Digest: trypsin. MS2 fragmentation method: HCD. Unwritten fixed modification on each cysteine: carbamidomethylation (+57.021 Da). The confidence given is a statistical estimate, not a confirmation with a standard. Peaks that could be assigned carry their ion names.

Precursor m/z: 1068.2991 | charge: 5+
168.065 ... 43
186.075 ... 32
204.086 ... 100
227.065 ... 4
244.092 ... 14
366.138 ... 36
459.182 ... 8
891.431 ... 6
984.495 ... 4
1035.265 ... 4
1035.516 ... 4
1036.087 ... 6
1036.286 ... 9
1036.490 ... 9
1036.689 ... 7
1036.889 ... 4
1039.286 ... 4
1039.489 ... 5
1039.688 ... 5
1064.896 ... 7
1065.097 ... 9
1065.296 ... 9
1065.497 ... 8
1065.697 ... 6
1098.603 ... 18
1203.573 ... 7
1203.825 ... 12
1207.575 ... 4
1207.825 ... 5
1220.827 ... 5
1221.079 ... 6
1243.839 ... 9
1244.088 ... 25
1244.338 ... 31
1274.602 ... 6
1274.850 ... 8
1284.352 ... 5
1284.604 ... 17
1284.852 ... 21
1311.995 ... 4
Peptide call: none found